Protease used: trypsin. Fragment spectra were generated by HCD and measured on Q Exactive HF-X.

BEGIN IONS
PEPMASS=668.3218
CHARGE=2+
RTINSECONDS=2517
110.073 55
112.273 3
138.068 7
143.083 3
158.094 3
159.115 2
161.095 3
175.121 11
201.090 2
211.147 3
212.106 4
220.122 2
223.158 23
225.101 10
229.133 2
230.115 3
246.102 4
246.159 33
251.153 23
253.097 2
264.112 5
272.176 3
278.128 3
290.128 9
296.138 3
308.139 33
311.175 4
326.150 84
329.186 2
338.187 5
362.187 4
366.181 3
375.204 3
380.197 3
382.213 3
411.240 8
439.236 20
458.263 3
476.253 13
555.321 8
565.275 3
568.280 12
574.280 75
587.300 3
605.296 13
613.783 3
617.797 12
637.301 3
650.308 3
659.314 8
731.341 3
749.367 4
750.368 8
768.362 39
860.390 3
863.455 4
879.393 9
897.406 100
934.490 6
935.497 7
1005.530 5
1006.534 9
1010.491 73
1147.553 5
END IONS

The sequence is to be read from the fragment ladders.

Charge 2+ and m/z 668.3218 put the neutral mass of the precursor at 1334.629 Da.

y ladder (C-terminus first), start = water + proton (19.018):
y1 175.121: +156.103 = R
y2 246.159: +71.038 = A
y3 375.204: +129.045 = E
y4 476.253: +101.049 = T
y5 605.296: +129.043 = E
y6 768.362: +163.066 = Y
y7 897.406: +129.044 = E
y8 1010.491: +113.085 = L/I
y9 1147.553: +137.062 = H
Step from the last y ion to MH+: 188.08 = a gap that fits S + T (order open)

Stepping through the b ions from the N-terminus, beginning from a proton (1.007):
b(n) 326.150: +325.143 = a stretch of undetermined residues
b(n) 439.236: +113.086 = L/I
b(n) 568.280: +129.044 = E
b(n) 731.341: +163.061 = Y
b(n) 860.390: +129.049 = E

The steps fix [188.08]HLEYETEAR, where a mass stands for residues that they leave open. Leu and Ile weigh the same, so both are written L.

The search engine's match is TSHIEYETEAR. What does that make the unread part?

The gap of 188.08 is TS, calculated 188.080.
Peptide mass: 1334.610 Da (calculated).

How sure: 0.99
Labelled peaks:
175.121  y1
246.159  y2
375.204  y3
476.253  y4
605.296  y5
768.362  y6
897.406  y7
1010.491  y8
1147.553  y9
574.280  y9^2
617.797  y10^2
326.150  b3
439.236  b4
568.280  b5
731.341  b6
860.390  b7
158.094  y1-NH3
229.133  y2-NH3
879.393  y7-H2O
565.275  y9-H2O^2
308.139  b3-H2O
161.095  a2
411.240  a4
659.314  precursor-H2O^2
201.090  internal EA
223.158  internal HI-CO
225.101  internal SH
251.153  internal HI
338.187  internal SHI
362.187  internal HIE-H2O
380.197  internal HIE
110.073  imm H